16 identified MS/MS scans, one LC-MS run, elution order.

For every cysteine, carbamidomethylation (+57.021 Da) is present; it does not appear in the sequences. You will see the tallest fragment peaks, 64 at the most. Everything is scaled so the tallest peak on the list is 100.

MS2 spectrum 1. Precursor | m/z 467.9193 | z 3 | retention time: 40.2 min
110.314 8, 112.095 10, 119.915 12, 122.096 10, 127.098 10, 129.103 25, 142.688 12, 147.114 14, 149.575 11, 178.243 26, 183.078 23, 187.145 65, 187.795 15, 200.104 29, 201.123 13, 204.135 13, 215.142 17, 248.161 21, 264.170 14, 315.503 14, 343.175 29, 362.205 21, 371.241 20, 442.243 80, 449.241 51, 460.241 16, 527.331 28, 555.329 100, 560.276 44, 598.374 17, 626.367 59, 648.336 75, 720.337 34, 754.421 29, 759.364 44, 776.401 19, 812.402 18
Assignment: ARDVIAQAQSGTGK
Certainty: high
Elemental formula: C57H100N20O21
Theoretical neutral mass: 1400.7372 Da
Precursor error: -0.8 ppm
Annotation: 147.114 -> y1; 204.135 -> y2; 362.205 -> y4; 449.241 -> y5; 648.336 -> y7; 776.401 -> y8; 343.175 -> b3; 442.243 -> b4; 555.329 -> b5; 626.367 -> b6; 754.421 -> b7; 129.103 -> y1-H2O; 560.276 -> y6-NH3; 759.364 -> y8-NH3; 527.331 -> a5; 598.374 -> a6; 200.104 -> int(AQ)

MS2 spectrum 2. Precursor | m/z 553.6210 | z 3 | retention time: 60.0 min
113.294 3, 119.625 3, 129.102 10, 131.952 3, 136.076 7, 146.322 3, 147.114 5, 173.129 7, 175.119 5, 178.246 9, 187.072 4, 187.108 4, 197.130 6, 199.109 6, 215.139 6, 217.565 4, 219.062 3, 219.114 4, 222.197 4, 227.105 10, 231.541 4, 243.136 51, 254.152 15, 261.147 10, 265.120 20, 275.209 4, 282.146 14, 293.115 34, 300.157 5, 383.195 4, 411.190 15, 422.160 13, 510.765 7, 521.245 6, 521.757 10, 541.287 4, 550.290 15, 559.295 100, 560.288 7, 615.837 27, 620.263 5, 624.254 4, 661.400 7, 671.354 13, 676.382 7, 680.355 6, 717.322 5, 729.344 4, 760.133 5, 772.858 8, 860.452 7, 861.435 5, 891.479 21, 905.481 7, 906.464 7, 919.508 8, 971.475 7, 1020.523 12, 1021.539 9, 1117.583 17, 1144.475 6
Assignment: EGLELPETEEEKKK
Certainty: high
Elemental formula: C71H119N17O28
Theoretical neutral mass: 1657.8410 Da
Precursor error: +0.1 ppm
Species: Caenorhabditis elegans
Annotation: 147.114 -> y1; 275.209 -> y2; 661.400 -> y5; 891.479 -> y7; 1020.523 -> y8; 510.765 -> y8 2+; 1117.583 -> y9; 559.295 -> y9 2+; 615.837 -> y10 2+; 680.355 -> y11 2+; 187.072 -> b2; 300.157 -> b3; 129.102 -> y1-H2O; 550.290 -> y9-H2O 2+; 671.354 -> y11-H2O 2+; 282.146 -> b3-H2O; 411.190 -> b4-H2O; 199.109 -> int(PE-CO); 215.139 -> int(LE-CO); 227.105 -> int(PE); 243.136 -> int(LE)

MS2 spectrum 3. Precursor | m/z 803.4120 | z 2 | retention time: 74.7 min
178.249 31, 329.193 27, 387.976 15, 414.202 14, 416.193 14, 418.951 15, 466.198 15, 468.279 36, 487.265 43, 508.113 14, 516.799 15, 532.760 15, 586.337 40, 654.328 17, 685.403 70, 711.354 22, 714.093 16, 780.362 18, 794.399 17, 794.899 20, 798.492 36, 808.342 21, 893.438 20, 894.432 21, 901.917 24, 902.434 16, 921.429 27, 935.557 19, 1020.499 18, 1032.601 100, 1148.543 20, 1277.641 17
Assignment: LANDCPHIVVGTPGR
Certainty: high
Elemental formula: C68H112N22O21S
Theoretical neutral mass: 1604.8093 Da
Precursor error: +0.1 ppm
Species: Caenorhabditis elegans
Annotation: 329.193 -> y3; 487.265 -> y5; 586.337 -> y6; 685.403 -> y7; 798.492 -> y8; 935.557 -> y9; 468.279 -> y9 2+; 1032.601 -> y10; 516.799 -> y10 2+; 654.328 -> y12 2+; 711.354 -> y13 2+; 414.202 -> b4; 808.342 -> b7; 921.429 -> b8; 1020.499 -> b9; 1277.641 -> b12; 893.438 -> a8; 794.399 -> precursor-H2O 2+; 794.899 -> precursor-NH3 2+

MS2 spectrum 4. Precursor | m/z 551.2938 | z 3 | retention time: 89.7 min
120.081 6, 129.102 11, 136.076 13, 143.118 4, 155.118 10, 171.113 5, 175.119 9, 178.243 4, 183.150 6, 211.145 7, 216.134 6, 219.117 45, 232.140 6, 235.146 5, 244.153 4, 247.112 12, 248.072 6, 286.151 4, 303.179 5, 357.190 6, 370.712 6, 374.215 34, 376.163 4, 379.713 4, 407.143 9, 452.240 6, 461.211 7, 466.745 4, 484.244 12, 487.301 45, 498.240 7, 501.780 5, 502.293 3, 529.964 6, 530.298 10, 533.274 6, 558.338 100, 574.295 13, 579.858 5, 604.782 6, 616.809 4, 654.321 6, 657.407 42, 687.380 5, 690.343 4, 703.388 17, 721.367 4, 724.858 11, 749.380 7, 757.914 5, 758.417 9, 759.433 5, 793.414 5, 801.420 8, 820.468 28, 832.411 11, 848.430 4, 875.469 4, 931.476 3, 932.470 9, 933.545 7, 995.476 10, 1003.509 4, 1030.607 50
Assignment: M[+15.9949]VCSKPLYVAIAQR
Certainty: high
Elemental formula: C72H122N20O20S2
Theoretical neutral mass: 1650.8586 Da
Precursor error: +0.6 ppm
Species: Caenorhabditis elegans
Annotation: 175.119 -> y1; 303.179 -> y2; 374.215 -> y3; 487.301 -> y4; 244.153 -> y4 2+; 558.338 -> y5; 657.407 -> y6; 820.468 -> y7; 1030.607 -> y9; 579.858 -> y10 2+; 703.388 -> y12 2+; 247.112 -> b2; 407.143 -> b3; 832.411 -> b7; 995.476 -> b8; 498.240 -> b8 2+; 286.151 -> y2-NH3; 357.190 -> y3-NH3; 931.476 -> b8-CH4SO; 219.117 -> a2; 529.964 -> precursor-CH4SO 3+; 143.118 -> int(VA-CO); 171.113 -> int(VA); 183.150 -> int(PL-CO); 211.145 -> int(PL); 216.134 -> int(SK); 248.072 -> int(CS); 136.076 -> imm(Y); 530.298 -> precursor-CH4SO 3+ isotope

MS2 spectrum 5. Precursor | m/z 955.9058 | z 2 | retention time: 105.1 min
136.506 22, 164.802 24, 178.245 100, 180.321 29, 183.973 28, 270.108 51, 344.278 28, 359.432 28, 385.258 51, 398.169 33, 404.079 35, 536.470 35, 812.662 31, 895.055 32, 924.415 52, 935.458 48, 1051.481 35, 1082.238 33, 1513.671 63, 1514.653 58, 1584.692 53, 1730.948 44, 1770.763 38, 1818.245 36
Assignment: GPGDASNFDDYEEEPLR
Certainty: fairly high
Elemental formula: C81H115N21O33
Theoretical neutral mass: 1909.7966 Da
Precursor error: +0.2 ppm
Annotation: 385.258 -> y3; 935.458 -> y7; 1584.692 -> y13; 398.169 -> b5; 270.108 -> int(PGD)

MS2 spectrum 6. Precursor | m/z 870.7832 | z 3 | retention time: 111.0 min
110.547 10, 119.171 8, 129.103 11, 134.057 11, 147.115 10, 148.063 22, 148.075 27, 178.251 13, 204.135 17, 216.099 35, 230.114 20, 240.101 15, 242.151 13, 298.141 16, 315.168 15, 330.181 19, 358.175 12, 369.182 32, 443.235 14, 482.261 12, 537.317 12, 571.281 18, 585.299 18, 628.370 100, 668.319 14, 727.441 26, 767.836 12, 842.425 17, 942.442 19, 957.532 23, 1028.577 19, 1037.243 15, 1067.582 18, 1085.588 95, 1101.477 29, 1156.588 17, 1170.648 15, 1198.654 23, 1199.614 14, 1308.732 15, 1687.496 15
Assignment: TNVQQGEAGGITQQIGATEVPAEAIK
Certainty: fairly high
Elemental formula: C110H184N32O41
Theoretical neutral mass: 2609.3297 Da
Precursor error: -0.7 ppm
Species: Caenorhabditis elegans
Annotation: 147.115 -> y1; 628.370 -> y6; 727.441 -> y7; 957.532 -> y9; 1028.577 -> y10; 1085.588 -> y11; 1198.654 -> y12; 216.099 -> b2; 315.168 -> b3; 443.235 -> b4; 571.281 -> b5; 942.442 -> b10; 1156.588 -> b12; 129.103 -> y1-H2O; 1067.582 -> y11-H2O; 1308.732 -> y13-H2O; 298.141 -> b3-NH3; 230.114 -> int(TQ); 242.151 -> int(QI); 358.175 -> int(TQQ); 369.182 -> int(PAEA); 482.261 -> int(PAEAI)

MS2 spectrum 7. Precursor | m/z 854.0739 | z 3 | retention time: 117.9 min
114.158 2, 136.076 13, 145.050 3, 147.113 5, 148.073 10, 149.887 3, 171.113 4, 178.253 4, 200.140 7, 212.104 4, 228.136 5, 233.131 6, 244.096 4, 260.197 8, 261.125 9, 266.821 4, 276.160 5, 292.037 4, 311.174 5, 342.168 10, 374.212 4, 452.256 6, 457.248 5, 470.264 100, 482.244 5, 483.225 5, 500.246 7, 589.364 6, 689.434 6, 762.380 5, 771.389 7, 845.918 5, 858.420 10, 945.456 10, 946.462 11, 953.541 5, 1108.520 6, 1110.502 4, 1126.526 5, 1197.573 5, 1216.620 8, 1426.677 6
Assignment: GNTQVVYPYLTESYSSSVDPPEK
Certainty: fairly high
Elemental formula: C114H170N26O41
Theoretical neutral mass: 2559.2017 Da
Precursor error: -0.7 ppm
Species: Caenorhabditis elegans
Annotation: 147.113 -> y1; 276.160 -> y2; 470.264 -> y4; 771.389 -> y7; 858.420 -> y8; 945.456 -> y9; 1108.520 -> y10; 500.246 -> b5; 762.380 -> b7; 452.256 -> y4-H2O; 482.244 -> b5-H2O; 483.225 -> b5-NH3; 200.140 -> int(QV-CO); 228.136 -> int(QV); 233.131 -> int(YP-CO); 261.125 -> int(YP); 136.076 -> imm(Y); 946.462 -> y9 isotope

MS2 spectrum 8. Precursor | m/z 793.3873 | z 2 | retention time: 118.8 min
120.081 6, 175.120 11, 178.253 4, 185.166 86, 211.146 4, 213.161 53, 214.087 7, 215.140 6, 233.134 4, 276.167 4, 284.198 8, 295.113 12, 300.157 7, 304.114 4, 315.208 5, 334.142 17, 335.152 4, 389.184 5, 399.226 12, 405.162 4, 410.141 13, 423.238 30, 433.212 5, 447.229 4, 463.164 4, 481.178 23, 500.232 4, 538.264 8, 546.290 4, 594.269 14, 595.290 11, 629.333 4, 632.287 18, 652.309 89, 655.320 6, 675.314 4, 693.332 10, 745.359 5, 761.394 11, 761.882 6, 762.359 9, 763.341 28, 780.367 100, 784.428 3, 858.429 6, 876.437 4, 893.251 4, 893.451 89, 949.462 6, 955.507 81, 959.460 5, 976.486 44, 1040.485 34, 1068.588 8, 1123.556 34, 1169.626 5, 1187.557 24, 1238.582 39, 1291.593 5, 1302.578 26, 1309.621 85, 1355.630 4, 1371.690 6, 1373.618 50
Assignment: VIADFM[+15.9949]IQGGDFTR
Certainty: high
Elemental formula: C70H108N18O22S
Theoretical neutral mass: 1584.7606 Da
Precursor error: -0.4 ppm
Species: Caenorhabditis elegans
Annotation: 175.120 -> y1; 276.167 -> y2; 423.238 -> y3; 538.264 -> y4; 595.290 -> y5; 652.309 -> y6; 780.367 -> y7; 893.451 -> y8; 447.229 -> y8 2+; 1040.485 -> y9; 1187.557 -> y10; 1302.578 -> y11; 1373.618 -> y12; 213.161 -> b2; 284.198 -> b3; 399.226 -> b4; 546.290 -> b5; 693.332 -> b6; 762.359 -> y7-H2O; 763.341 -> y7-NH3; 976.486 -> y9-CH4SO; 1123.556 -> y10-CH4SO; 1238.582 -> y11-CH4SO; 1309.621 -> y12-CH4SO; 629.333 -> b6-CH4SO; 675.314 -> b6-H2O; 185.166 -> a2; 761.394 -> precursor-CH4SO 2+; 295.113 -> int(FM[+15.9949]); 300.157 -> int(IAD); 334.142 -> int(ADF); 389.184 -> int(M[+15.9949]IQ); 410.141 -> int(DFM[+15.9949]); 481.178 -> int(ADFM[+15.9949]); 120.081 -> imm(F)

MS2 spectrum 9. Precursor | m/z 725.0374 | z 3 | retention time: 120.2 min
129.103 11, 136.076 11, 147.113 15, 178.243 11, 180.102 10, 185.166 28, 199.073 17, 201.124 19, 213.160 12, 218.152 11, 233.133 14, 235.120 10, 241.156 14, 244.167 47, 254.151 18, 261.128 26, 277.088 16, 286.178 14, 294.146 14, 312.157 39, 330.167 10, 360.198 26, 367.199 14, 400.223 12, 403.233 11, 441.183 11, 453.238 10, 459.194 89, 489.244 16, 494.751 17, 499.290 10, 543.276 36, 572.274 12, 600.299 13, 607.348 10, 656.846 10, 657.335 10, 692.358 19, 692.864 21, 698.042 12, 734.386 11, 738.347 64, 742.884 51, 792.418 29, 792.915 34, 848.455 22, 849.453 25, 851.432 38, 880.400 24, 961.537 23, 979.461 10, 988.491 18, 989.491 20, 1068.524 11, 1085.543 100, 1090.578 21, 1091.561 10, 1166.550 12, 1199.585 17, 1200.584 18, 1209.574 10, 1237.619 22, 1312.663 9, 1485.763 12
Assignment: ESLM[+15.9949]LVTALNPHIGYDNAAK
Certainty: high
Elemental formula: C95H153N25O31S
Theoretical neutral mass: 2172.0885 Da
Precursor error: +0.9 ppm
Species: Caenorhabditis elegans
Annotation: 147.113 -> y1; 218.152 -> y2; 403.233 -> y4; 738.347 -> y7; 851.432 -> y8; 988.491 -> y9; 494.751 -> y9 2+; 1085.543 -> y10; 543.276 -> y10 2+; 1199.585 -> y11; 600.299 -> y11 2+; 1312.663 -> y12; 656.846 -> y12 2+; 692.358 -> y13 2+; 742.884 -> y14 2+; 792.418 -> y15 2+; 330.167 -> b3; 129.103 -> y1-H2O; 201.124 -> y2-NH3; 1068.524 -> y10-NH3; 199.073 -> b2-H2O; 312.157 -> b3-H2O; 459.194 -> b4-H2O; 572.274 -> b5-H2O; 185.166 -> int(LV-CO); 213.160 -> int(LV); 233.133 -> int(LM[+15.9949]-CO); 235.120 -> int(PH); 261.128 -> int(LM[+15.9949]); 286.178 -> int(TAL); 360.198 -> int(M[+15.9949]LV); 400.223 -> int(TALN); 136.076 -> imm(Y); 692.864 -> y13 2+ isotope; 792.915 -> y15 2+ isotope; 989.491 -> y9 isotope; 1200.584 -> y11 isotope

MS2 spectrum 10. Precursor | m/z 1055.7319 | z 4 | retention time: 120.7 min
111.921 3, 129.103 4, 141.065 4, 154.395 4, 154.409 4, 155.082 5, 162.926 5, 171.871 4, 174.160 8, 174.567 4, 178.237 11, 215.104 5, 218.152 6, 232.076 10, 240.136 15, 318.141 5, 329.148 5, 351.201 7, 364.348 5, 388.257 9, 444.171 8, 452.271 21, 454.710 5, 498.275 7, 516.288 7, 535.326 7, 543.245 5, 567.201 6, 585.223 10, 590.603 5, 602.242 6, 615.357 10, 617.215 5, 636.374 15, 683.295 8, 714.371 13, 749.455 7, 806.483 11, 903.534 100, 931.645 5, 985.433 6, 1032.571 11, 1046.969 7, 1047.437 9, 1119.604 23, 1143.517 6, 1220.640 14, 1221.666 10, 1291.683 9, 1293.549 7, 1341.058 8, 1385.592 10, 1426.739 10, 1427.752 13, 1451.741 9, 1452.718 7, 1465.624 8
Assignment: GTVDNDVVCFGHDTTYCTDKNQGLACATSEPGITFVAAK
Certainty: fairly high
Elemental formula: C178H275N49O64S3
Theoretical neutral mass: 4218.8933 Da
Precursor error: +1.2 ppm
Species: Caenorhabditis elegans
Annotation: 218.152 -> y2; 388.257 -> y4; 535.326 -> y5; 636.374 -> y6; 749.455 -> y7; 806.483 -> y8; 903.534 -> y9; 452.271 -> y9 2+; 1032.571 -> y10; 1119.604 -> y11; 1220.640 -> y12; 1291.683 -> y13; 1451.741 -> y14; 602.242 -> b6; 129.103 -> y1-H2O; 141.065 -> b2-H2O; 240.136 -> b3-H2O; 585.223 -> b6-NH3; 683.295 -> b7-H2O; 1341.058 -> b24-NH3 2+; 155.082 -> int(PG); 215.104 -> int(VD); 232.076 -> int(AC); 329.148 -> int(VDN); 444.171 -> int(VDND); 516.288 -> int(PGITF); 615.357 -> int(PGITFV)

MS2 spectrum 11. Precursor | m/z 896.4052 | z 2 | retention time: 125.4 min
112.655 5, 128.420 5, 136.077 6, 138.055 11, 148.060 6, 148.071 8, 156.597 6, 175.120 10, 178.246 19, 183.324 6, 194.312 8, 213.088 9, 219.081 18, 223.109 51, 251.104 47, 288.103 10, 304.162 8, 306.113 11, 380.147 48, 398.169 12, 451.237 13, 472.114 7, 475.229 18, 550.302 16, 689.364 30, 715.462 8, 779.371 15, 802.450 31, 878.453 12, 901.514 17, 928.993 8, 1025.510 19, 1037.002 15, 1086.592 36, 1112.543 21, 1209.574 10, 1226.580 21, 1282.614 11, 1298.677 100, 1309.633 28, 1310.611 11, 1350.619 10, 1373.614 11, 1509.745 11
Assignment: AM[+15.9949]SIM[+15.9949]NSFVNDVFER
Certainty: high
Elemental formula: C76H118N20O26S2
Theoretical neutral mass: 1790.7968 Da
Precursor error: -0.5 ppm
Annotation: 175.120 -> y1; 304.162 -> y2; 451.237 -> y3; 550.302 -> y4; 779.371 -> y6; 878.453 -> y7; 1025.510 -> y8; 1112.543 -> y9; 1226.580 -> y10; 1373.614 -> y11; 219.081 -> b2; 306.113 -> b3; 1209.574 -> y10-NH3; 1309.633 -> y11-CH4SO; 1509.745 -> y13-CH4SO; 288.103 -> b3-H2O

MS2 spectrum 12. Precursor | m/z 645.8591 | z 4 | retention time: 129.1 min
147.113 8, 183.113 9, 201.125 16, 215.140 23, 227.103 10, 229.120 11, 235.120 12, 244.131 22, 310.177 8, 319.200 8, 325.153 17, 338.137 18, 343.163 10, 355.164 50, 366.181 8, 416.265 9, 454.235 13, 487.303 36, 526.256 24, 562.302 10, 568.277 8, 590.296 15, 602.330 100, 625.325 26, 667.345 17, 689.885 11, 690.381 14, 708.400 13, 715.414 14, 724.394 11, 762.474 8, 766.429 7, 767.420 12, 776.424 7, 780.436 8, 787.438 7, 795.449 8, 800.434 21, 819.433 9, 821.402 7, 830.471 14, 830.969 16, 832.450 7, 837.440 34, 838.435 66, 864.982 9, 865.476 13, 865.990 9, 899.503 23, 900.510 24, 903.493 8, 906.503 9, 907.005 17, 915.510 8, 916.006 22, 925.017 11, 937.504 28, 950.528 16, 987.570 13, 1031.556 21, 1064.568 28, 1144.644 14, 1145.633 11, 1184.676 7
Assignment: ELIDHPLVIATPHLGASTIDAQLR
Certainty: fairly high
Elemental formula: C115H190N32O35
Theoretical neutral mass: 2579.4071 Da
Precursor error: +0.1 ppm
Species: Caenorhabditis elegans
Annotation: 416.265 -> y3; 487.303 -> y4; 602.330 -> y5; 715.414 -> y6; 903.493 -> y8; 1031.556 -> y10; 1144.644 -> y11; 689.885 -> y13 2+; 590.296 -> b5-H2O; 800.434 -> b7-H2O; 899.503 -> b8-H2O; 1184.676 -> b11-H2O; 830.471 -> b16-H2O 2+; 215.140 -> a2; 366.181 -> int(IDH); 690.381 -> y13 2+ isotope; 830.969 -> b16-H2O 2+ isotope; 900.510 -> b8-H2O isotope
Looks chimeric with: EVNLEEFITAK, charge 2, m/z 646.84; its peaks: 147.113 -> y1; 229.120 -> b2; 319.200 -> y3; 343.163 -> b3; 708.400 -> y6; 837.440 -> y7; 950.528 -> y8; 1064.568 -> y9

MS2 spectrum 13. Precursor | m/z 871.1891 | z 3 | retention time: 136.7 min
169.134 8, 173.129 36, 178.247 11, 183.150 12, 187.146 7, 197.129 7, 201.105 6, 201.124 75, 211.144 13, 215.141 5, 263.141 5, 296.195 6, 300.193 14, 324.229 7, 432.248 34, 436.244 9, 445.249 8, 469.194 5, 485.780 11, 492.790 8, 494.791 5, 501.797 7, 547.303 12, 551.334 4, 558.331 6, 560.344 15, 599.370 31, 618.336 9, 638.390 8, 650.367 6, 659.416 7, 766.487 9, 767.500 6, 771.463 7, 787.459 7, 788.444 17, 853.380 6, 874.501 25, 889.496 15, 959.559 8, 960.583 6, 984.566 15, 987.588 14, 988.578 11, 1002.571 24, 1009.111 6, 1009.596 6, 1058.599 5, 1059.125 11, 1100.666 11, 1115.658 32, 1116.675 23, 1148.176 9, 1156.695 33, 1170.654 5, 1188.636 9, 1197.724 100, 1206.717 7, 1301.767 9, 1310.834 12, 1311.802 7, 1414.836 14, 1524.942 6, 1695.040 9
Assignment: TVVPVVGGHAGITIIPLLSQVKPSTK
Certainty: high
Elemental formula: C120H207N31O33
Theoretical neutral mass: 2610.5473 Da
Precursor error: -0.7 ppm
Species: Caenorhabditis elegans
Annotation: 432.248 -> y4; 560.344 -> y5; 659.416 -> y6; 787.459 -> y7; 874.501 -> y8; 987.588 -> y9; 1100.666 -> y10; 1197.724 -> y11; 599.370 -> y11 2+; 1524.942 -> y14; 1695.040 -> y16; 1009.111 -> y20 2+; 1156.695 -> y23 2+; 771.463 -> y23 3+; 201.124 -> b2; 300.193 -> b3; 1301.767 -> b14; 1414.836 -> b15; 485.780 -> y9-NH3 2+; 1148.176 -> y23-NH3 2+; 1170.654 -> b13-H2O; 173.129 -> a2; 169.134 -> int(VP-CO); 183.150 -> int(IP-CO); 187.146 -> int(IT-CO); 197.129 -> int(VP); 211.144 -> int(IP); 215.141 -> int(IT); 324.229 -> int(IIP); 547.303 -> int(PVVGGH); 638.390 -> int(PLLSQV)

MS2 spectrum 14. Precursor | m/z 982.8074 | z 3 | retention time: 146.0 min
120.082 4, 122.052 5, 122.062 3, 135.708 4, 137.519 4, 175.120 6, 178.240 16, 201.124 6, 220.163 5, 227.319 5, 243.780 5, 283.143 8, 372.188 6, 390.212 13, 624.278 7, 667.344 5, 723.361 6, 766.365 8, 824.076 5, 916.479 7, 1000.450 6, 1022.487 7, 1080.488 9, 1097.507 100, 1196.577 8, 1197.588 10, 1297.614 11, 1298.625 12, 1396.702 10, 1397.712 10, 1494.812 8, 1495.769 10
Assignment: ETAESYLGTTVNNAVVTVPAYFNDSQR
Certainty: fairly high
Elemental formula: C128H196N34O46
Theoretical neutral mass: 2945.4043 Da
Precursor error: -1.3 ppm
Species: Caenorhabditis elegans
Annotation: 175.120 -> y1; 390.212 -> y3; 766.365 -> y6; 1000.450 -> y8; 1097.507 -> y9; 1196.577 -> y10; 1297.614 -> y11; 1396.702 -> y12; 1495.769 -> y13; 1080.488 -> y9-NH3; 201.124 -> int(TV); 120.082 -> imm(F); 1197.588 -> y10 isotope; 1298.625 -> y11 isotope; 1397.712 -> y12 isotope

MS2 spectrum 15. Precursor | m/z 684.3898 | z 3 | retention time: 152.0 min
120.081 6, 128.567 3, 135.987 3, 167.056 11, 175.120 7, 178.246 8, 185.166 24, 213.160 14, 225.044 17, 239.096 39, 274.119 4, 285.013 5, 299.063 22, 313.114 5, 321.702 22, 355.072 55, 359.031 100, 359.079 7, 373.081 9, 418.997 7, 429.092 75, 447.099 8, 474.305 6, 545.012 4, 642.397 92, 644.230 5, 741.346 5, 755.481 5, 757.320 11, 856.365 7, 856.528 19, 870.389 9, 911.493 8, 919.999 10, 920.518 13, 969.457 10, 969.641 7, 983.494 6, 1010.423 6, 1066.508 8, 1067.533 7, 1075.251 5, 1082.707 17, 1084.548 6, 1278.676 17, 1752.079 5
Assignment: IVEFDDHILITIPALSVR
Certainty: fairly high
Elemental formula: C95H155N23O27
Theoretical neutral mass: 2050.1463 Da
Precursor error: +0.6 ppm
Species: Caenorhabditis elegans
Annotation: 175.120 -> y1; 474.305 -> y4; 642.397 -> y6; 321.702 -> y6 2+; 755.481 -> y7; 856.528 -> y8; 1082.707 -> y10; 213.160 -> b2; 911.493 -> y16-NH3 2+; 1278.676 -> b11-H2O; 185.166 -> a2; 120.081 -> imm(F)

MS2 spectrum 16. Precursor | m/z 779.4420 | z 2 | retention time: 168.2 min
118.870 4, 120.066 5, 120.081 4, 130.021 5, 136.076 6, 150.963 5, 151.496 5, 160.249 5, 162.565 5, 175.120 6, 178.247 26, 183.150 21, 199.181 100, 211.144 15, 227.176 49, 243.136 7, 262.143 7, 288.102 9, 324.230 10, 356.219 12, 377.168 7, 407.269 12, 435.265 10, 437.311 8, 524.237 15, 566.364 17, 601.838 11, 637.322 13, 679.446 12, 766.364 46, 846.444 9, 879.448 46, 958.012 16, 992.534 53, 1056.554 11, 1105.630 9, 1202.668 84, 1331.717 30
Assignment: LIEPILIELFDDK
Certainty: high
Elemental formula: C74H120N14O22
Theoretical neutral mass: 1556.8702 Da
Precursor error: -0.5 ppm
Species: Caenorhabditis elegans
Annotation: 262.143 -> y2; 377.168 -> y3; 524.237 -> y4; 637.322 -> y5; 766.364 -> y6; 879.448 -> y7; 992.534 -> y8; 1202.668 -> y10; 601.838 -> y10 2+; 1331.717 -> y11; 227.176 -> b2; 356.219 -> b3; 679.446 -> b6; 435.265 -> b4-H2O; 199.181 -> a2; 183.150 -> int(PI-CO); 211.144 -> int(PI); 243.136 -> int(IE); 324.230 -> int(PIL); 437.311 -> int(PILI); 120.081 -> imm(F)

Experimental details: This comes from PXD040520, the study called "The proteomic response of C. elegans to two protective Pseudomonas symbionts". The sample analysed here came from Caenorhabditis elegans. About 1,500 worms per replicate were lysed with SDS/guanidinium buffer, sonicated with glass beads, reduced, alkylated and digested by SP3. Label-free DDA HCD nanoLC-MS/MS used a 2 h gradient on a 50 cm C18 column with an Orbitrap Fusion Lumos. Protein digestion was performed with trypsin. Setup: Orbitrap Fusion Lumos, HCD.